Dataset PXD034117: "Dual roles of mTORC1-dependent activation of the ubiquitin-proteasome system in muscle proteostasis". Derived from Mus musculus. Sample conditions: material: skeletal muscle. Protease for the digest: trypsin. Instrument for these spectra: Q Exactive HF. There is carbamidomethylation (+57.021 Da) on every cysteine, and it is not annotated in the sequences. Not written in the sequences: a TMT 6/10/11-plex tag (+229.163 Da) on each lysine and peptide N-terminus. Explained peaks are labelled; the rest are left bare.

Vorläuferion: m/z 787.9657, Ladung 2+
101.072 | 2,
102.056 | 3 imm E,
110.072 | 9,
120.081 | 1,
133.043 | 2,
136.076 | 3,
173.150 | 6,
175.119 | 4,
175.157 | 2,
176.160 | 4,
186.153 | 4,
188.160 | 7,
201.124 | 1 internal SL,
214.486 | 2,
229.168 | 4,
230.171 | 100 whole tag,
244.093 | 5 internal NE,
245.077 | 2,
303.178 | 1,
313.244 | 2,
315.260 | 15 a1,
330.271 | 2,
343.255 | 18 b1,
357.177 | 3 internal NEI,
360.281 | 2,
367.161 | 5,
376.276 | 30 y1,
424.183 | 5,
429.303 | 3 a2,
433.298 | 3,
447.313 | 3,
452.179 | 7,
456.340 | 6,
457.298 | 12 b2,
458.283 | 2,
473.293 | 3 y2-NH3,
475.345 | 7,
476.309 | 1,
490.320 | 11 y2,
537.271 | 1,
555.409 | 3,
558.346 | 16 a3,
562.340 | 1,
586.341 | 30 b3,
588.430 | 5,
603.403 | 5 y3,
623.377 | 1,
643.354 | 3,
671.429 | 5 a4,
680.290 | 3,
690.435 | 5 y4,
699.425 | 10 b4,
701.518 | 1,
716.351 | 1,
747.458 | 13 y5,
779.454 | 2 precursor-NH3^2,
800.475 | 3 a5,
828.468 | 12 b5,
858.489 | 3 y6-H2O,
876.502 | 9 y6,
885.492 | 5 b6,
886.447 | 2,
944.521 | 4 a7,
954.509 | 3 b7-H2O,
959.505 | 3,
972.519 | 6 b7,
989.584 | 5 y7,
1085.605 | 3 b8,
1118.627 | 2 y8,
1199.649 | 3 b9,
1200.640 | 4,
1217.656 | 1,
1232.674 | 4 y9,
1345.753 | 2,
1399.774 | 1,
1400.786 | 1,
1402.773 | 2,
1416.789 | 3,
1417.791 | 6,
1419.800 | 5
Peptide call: LNEIEGSLNK (prob. 99%)
Mods: only the fixed ones
Molecular formula: C63[13C]8H121N15[15N]2O22
Calculated mass: 1573.9081 Da
Precursor error: +5.5 ppm
Backbone bonds with an ion: 9 of 9
Source protein: Laminin subunit gamma-1 (Lamc1, P02468)
Organism: Mus musculus